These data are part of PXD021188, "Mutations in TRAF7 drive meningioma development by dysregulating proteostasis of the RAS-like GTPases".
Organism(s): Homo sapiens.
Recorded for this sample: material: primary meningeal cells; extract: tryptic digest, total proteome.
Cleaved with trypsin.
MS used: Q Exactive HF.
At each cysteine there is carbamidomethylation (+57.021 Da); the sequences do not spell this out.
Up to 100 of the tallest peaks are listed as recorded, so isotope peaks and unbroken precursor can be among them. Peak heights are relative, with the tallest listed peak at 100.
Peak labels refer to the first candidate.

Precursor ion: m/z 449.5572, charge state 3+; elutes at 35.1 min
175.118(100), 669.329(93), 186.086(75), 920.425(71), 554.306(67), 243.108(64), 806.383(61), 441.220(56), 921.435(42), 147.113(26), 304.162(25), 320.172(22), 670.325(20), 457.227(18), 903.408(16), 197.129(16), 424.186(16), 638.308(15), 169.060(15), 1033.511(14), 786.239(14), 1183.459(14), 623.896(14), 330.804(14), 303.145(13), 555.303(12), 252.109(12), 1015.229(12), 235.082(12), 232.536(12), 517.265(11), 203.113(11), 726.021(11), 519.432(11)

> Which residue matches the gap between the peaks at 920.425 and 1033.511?
Difference 113.086, in line with leucine or isoleucine (L/I) (residue mass 113.084).

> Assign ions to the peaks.
y(1)+ 175.118; y(2)+ 304.162; y(3)+ 441.220; y(4)+ 554.306; y(5)+ 669.329; y(6)+ 806.383; y(7)+ 920.425; y(8)+ 1033.511; y(8)++ 517.265; y(11)++ 638.308; b(3)+ 186.086; y(3)-NH3+ 424.186; y(7)-NH3+ 903.408; internal-GGQ 243.108; internal-NH 252.109; y(7)+ isotope 921.435

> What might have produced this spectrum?
AGGQINHDLHER (confidence 99%)

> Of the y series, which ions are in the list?
y1, y2, y3, y4, y5, y6, y7, y8 and y11.

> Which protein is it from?
Midasin (MDN1, Q9NU22), residues 82 to 93.

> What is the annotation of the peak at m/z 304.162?
Ion: y(2)+. m/z: 304.162. Corresponds to the last 2 residues (ER), charge 1+.